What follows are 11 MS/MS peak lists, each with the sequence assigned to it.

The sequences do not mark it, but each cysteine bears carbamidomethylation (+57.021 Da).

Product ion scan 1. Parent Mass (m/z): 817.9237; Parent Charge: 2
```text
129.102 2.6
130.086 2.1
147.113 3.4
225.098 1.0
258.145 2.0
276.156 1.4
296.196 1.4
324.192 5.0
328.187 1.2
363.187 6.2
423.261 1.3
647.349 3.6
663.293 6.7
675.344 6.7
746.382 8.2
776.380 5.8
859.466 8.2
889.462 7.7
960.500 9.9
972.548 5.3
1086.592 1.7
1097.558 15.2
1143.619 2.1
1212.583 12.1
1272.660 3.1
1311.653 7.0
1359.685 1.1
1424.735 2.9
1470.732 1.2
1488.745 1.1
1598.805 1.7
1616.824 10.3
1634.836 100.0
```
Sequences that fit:
1) (-17.03)-QVIVDHALINGESEK (near certain, 99%)
Precursor mass error: +1.0 ppm; Cleavages seen: 13 of 14
Fragment assignments: y1-H2O (129.10), y1-NH3 (130.09), y1 (147.11), y2-H2O (258.15), y2 (276.16), a3 (296.20), b3 (324.19), int. IVD (328.19), y3 (363.19), b4 (423.26), a6 (647.35), y6 (663.29), b6 (675.34), b7 (746.38), y7 (776.38), b8 (859.47), y8 (889.46), y9 (960.50), b9 (972.55), b10 (1086.59), y10 (1097.56), b11 (1143.62), y11 (1212.58), b12 (1272.66), y12 (1311.65), b13 (1359.69), y13 (1424.74), b14-H2O (1470.73), b14 (1488.75), precursor (1634.84)

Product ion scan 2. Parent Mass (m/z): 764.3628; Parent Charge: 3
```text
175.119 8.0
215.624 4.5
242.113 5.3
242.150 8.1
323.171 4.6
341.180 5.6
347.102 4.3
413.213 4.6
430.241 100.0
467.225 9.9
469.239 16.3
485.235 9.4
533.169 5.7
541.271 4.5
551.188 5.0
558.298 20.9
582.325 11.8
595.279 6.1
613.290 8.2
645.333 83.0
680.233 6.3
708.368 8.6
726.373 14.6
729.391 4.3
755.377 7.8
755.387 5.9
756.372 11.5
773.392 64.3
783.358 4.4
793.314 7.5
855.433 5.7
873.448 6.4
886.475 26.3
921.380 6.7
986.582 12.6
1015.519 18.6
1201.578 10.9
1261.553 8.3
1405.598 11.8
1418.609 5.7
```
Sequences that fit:
1) GSPGSVQIFGCGEELQSQPSAR (near certain, 99%)
Precursor mass error: +0.8 ppm; Cleavages seen: 13 of 21
Fragment assignments: y1 (175.12), y4++ (215.62), b3 (242.11), int. QI (242.15), y6++ (323.17), int. PGSV (341.18), int. CGE (347.10), y4-NH3 (413.21), y4 (430.24), b6-H2O (467.23), int. PGSVQ (469.24), b6 (485.24), y5-NH3 (541.27), y5 (558.30), int. PGSVQI (582.33), b7-H2O (595.28), b7 (613.29), y6 (645.33), b8-H2O (708.37), b8 (726.37), y7-H2O (755.38), y7-NH3 (756.37), y7 (773.39), y14++ (783.36), b9-H2O (855.43), b9 (873.45), y8 (886.48), y9 (1015.52), y11 (1201.58), b14 (1405.60)

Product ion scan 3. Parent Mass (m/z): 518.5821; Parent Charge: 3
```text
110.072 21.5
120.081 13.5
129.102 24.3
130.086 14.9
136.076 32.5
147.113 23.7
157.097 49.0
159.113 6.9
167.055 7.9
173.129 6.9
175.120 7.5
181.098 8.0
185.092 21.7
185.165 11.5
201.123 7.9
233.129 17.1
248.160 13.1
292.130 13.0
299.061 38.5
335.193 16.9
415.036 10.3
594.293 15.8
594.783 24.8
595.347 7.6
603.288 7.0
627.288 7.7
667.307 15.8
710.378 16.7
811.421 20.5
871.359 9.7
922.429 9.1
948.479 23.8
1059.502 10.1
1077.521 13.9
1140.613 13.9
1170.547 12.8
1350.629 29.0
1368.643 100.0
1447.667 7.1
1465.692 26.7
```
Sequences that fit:
1) SPYQEHTDFLSTK isolated at M+1 (very likely, 90%)
Cleavages seen: 11 of 12
Fragment assignments: H immonium (110.07), F immonium (120.08), y1-H2O (129.10), y1-NH3 (130.09), Y immonium (136.08), y1 (147.11), a2 (157.10), int. LS-CO (173.13), b2 (185.09), int. LS (201.12), y2 (248.16), int. YQ (292.13), y3 (335.19), y10-H2O++ (594.29), y10-NH3++ (594.78), y5 (595.35), y10++ (603.29), y6 (710.38), y7 (811.42), y8 (948.48), y9-H2O (1059.50), y9 (1077.52), y11-H2O (1350.63), y11 (1368.64), y12 (1465.69)

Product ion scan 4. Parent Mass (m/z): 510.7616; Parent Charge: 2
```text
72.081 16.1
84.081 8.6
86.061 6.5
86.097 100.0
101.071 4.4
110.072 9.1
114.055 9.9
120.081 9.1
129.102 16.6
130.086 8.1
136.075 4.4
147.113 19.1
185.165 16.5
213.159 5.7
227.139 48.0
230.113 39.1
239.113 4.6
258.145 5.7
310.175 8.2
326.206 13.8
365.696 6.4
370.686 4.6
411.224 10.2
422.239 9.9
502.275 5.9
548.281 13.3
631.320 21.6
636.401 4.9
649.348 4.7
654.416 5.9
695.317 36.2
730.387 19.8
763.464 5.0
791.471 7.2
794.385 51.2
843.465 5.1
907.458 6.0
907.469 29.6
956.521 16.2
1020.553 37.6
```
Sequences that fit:
1) (+42.01)-ALVM(+15.99)HTYK (near certain, 99%)
Precursor mass error: -2.3 ppm; Cleavages seen: 7 of 7
Fragment assignments: V immonium (72.08), K-NH3 immonium (84.08), a1 (86.06), L/I immonium (86.10), H immonium (110.07), b1 (114.06), y1-H2O (129.10), y1-NH3 (130.09), Y immonium (136.08), y1 (147.11), int. LV-CO (185.17), int. LV (213.16), b2 (227.14), int. HT (239.11), y2 (310.18), b3 (326.21), y3 (411.22), y4 (548.28), y5-CH4SO (631.32), y5 (695.32), y6-CH4SO (730.39), y6 (794.39), y7 (907.47)

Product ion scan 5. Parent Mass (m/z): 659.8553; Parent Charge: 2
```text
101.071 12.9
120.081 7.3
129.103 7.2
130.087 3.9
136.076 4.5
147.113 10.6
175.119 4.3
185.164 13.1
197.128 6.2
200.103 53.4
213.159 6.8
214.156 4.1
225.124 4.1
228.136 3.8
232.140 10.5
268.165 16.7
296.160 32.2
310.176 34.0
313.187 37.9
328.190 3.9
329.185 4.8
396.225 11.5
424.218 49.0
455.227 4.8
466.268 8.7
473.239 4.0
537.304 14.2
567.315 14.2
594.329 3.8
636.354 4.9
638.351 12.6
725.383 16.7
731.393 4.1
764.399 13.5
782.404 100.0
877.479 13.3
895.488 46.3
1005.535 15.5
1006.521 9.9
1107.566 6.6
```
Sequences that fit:
1) (-17.03)-QLAQLGSATGVYK (near certain, 99%)
Precursor mass error: +2.4 ppm; Cleavages seen: 10 of 12
Fragment assignments: Q immonium (101.07), y1-H2O (129.10), y1-NH3 (130.09), Y immonium (136.08), y1 (147.11), a2 (197.13), int. AQ (200.10), b2 (225.12), a3 (268.17), b3 (296.16), y2 (310.18), int. LAQ (313.19), int. LGSA (329.19), a4 (396.23), b4 (424.22), y4 (466.27), b5 (537.30), y5 (567.32), b6 (594.33), y6 (638.35), y7 (725.38), y8-H2O (764.40), y8 (782.40), y9-H2O (877.48), y9 (895.49), y10-H2O (1005.54), y10-NH3 (1006.52)

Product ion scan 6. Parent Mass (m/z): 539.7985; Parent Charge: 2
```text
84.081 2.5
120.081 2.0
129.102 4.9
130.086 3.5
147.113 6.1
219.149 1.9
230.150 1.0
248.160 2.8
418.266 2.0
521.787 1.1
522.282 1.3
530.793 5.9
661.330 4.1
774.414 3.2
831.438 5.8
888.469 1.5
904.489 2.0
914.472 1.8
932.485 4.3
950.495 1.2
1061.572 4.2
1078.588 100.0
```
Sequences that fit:
1) FVREELGTK (near certain, 99%)
Precursor mass error: +0.5 ppm; Cleavages seen: 4 of 8
Fragment assignments: K-NH3 immonium (84.08), F immonium (120.08), y1-H2O (129.10), y1-NH3 (130.09), y1 (147.11), a2 (219.15), y2-H2O (230.15), y2 (248.16), y4 (418.27), precursor-H2O++ (530.79), b5 (661.33), b6 (774.41), b7 (831.44), a8 (904.49), b8-H2O (914.47), b8 (932.49), precursor (1078.59)

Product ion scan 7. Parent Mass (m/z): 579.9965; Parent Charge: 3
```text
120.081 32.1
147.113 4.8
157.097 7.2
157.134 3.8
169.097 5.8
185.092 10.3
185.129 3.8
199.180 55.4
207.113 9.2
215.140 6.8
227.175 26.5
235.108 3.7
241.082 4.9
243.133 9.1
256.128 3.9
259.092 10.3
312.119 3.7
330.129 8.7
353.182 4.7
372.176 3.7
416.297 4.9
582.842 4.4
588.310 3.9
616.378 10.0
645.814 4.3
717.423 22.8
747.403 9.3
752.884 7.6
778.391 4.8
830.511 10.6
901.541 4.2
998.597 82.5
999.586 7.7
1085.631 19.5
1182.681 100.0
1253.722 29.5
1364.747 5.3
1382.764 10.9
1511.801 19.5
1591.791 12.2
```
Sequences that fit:
1) LLEEAPSPALTAELRK (near certain, 99%)
Precursor mass error: +0.2 ppm; Cleavages seen: 12 of 15
Fragment assignments: y1 (147.11), int. PS-CO (157.10), int. AL-CO (157.13), int. AP (169.10), int. PS (185.09), int. AL (185.13), a2 (199.18), int. LT (215.14), b2 (227.18), int. EE-H2O (241.08), int. LE (243.13), int. APS (256.13), int. EE (259.09), int. EEA-H2O (312.12), int. EEA (330.13), int. APSP (353.18), int. LEE (372.18), y3 (416.30), y11-H2O++ (582.84), y5 (616.38), y6 (717.42), y14-H2O++ (747.40), y7 (830.51), y8 (901.54), y9 (998.60), y10 (1085.63), y11 (1182.68), y12 (1253.72), y13-H2O (1364.75), y13 (1382.76), y14 (1511.80)

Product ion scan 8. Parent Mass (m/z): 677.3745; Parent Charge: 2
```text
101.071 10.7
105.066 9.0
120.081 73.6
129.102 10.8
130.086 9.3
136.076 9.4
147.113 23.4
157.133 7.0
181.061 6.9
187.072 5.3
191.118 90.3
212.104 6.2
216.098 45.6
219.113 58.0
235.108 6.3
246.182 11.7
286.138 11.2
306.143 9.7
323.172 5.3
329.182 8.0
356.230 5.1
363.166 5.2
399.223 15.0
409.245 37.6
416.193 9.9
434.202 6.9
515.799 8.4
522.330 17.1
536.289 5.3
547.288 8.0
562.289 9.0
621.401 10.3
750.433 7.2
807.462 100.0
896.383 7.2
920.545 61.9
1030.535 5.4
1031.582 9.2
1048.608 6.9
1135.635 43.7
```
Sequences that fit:
1) AFSQLGEVIYVK (near certain, 99%)
Precursor mass error: +0.3 ppm; Cleavages seen: 10 of 11
Fragment assignments: Q immonium (101.07), F immonium (120.08), y1-H2O (129.10), y1-NH3 (130.09), Y immonium (136.08), y1 (147.11), int. GE (187.07), a2 (191.12), int. SQ (216.10), b2 (219.11), int. FS (235.11), y2 (246.18), int. GEV (286.14), b3 (306.14), int. SQL (329.18), int. FSQ (363.17), int. LGEV (399.22), y3 (409.25), b4-H2O (416.19), b4 (434.20), y9-H2O++ (515.80), y4 (522.33), b5 (547.29), y5 (621.40), y6 (750.43), y7 (807.46), y8 (920.55), y9-NH3 (1031.58), y9 (1048.61), y10 (1135.64)

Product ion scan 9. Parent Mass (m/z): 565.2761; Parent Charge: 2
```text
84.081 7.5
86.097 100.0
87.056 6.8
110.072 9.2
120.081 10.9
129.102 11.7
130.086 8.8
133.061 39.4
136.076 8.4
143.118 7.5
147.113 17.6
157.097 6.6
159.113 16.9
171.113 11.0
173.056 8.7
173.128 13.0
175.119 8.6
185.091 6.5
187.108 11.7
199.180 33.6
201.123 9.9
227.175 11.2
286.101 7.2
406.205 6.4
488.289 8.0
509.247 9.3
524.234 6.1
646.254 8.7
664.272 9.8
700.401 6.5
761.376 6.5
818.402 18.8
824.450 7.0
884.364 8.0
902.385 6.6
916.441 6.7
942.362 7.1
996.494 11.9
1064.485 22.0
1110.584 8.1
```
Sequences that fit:
1) (-17.03)-QSIGGSDNLQK (very likely, 90%)
Precursor mass error: -3.1 ppm; Cleavages seen: 3 of 10
Fragment assignments: K-NH3 immonium (84.08), L/I immonium (86.10), N immonium (87.06), y1-H2O (129.10), y1-NH3 (130.09), y1 (147.11), y7 (761.38), y8 (818.40)

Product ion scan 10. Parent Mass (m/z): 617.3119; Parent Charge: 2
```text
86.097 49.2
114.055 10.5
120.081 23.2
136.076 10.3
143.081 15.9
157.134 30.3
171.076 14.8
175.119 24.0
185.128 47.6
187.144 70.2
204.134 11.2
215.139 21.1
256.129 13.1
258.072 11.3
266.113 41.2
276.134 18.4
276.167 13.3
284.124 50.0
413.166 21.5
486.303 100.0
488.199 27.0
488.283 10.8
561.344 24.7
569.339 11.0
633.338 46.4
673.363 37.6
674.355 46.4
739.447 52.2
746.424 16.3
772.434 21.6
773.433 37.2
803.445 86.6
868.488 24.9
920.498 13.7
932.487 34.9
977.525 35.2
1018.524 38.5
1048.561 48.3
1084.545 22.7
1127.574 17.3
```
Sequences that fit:
1) (+42.01)-ASTEGLM(+15.99)PITR (near certain, 99%)
Precursor mass error: +1.7 ppm; Cleavages seen: 8 of 10
Fragment assignments: L/I immonium (86.10), b1 (114.06), y1 (175.12), y2 (276.17), b3-H2O (284.12), b4-H2O (413.17), y4 (486.30), b5 (488.20), y5-CH4SO (569.34), y5 (633.34), y7-CH4SO (739.45), y6 (746.42), y7 (803.45), y8-CH4SO (868.49), y8 (932.49)

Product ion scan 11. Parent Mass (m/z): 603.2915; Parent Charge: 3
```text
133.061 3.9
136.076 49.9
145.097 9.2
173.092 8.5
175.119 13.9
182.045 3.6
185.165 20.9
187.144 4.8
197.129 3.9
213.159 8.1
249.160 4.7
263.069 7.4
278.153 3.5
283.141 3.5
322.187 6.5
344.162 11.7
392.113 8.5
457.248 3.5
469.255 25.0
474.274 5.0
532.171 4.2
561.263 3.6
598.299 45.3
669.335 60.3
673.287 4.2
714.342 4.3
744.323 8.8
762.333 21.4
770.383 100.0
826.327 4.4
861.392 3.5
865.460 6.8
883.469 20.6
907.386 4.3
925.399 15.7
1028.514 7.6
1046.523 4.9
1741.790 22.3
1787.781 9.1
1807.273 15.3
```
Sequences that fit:
1) LVDM(+15.99)ESAYLTAEFFR (near certain, 99%)
Precursor mass error: +1.6 ppm; Cleavages seen: 9 of 14
Fragment assignments: Y immonium (136.08), int. TA-CO (145.10), int. TA (173.09), y1 (175.12), a2 (185.17), b2 (213.16), int. DM(+15.99) (263.07), y2 (322.19), int. DM(+15.99)E (392.11), y3 (469.26), y4 (598.30), y5 (669.34), b6-H2O (673.29), b7-H2O (744.32), b7 (762.33), y6 (770.38), y7-H2O (865.46), y7 (883.47), b8-H2O (907.39), b8 (925.40), y8-H2O (1028.51), y8 (1046.52)

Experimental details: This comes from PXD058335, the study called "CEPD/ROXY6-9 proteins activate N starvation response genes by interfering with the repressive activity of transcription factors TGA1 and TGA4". Sample from Arabidopsis thaliana. The proteins were cleaved with trypsin. For these measurements the instrument was Q Exactive HF. Charge deconvolution was applied to those fragments whose charge was readable.